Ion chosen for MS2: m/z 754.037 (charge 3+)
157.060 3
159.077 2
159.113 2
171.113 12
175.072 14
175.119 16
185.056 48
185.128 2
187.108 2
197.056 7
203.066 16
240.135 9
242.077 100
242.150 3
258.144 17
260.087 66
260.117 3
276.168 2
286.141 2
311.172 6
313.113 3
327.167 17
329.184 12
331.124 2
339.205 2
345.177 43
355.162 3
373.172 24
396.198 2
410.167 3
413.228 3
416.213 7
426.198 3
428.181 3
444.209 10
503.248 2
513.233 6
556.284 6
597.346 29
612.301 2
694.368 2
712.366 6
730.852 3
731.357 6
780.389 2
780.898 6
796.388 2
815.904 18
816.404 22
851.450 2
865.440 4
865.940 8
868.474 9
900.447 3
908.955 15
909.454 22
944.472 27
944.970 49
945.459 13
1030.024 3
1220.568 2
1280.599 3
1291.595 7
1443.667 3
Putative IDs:
1) DSGIASVAVYADQDRDALHTR (99%)
Modifications: none; Formula: C94H150N30O35; Monoisotopic mass: 2259.0880 Da; Matched intensity: 88%; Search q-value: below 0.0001; Residues the ladder does not order: D1-S2, Y10-D12, Q13-D14, A17-L18
Peak assignments: [(159.077, "internal AS"), (159.113, "internal SV-CO"), (171.113, "internal GI"), (175.072, "a2"), (175.119, "y1"), (185.056, "b2-H2O"), (185.128, "internal IA"), (187.108, "internal SV"), (203.066, "b2"), (240.135, "internal SGI-H2O"), (242.077, "b3-H2O"), (242.150, "internal GIA"), (258.144, "internal SGI"), (260.087, "b3"), (276.168, "y2"), (329.184, "internal SGIA"), (345.177, "a4"), (355.162, "b4-H2O"), (373.172, "b4"), (396.198, "y3-NH3"), (413.228, "y3"), (416.213, "a5"), (426.198, "b5-H2O"), (444.209, "b5"), (513.233, "b6-H2O"), (556.284, "y9^2"), (597.346, "y5"), (612.301, "b7-H2O"), (694.368, "y6-H2O"), (712.366, "y6"), (730.852, "y12^2"), (780.389, "y13^2"), (815.904, "y14^2"), (816.404, "y14^2+i"), (851.450, "y7-NH3"), (865.440, "y15^2"), (868.474, "y7"), (900.447, "y16-NH3^2"), (908.955, "y16^2"), (909.454, "y16^2+i"), (944.472, "y17^2"), (944.970, "y17^2+i"), (945.459, "b10-H2O"), (1280.599, "y11-NH3"), (1443.667, "y12-NH3")]

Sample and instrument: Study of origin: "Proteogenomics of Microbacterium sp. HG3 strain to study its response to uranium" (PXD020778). The sample analysed here came from Microbacterium sp. Experimental condition: strain: HG3. The proteins were cleaved with trypsin. Recorded on Q Exactive HF.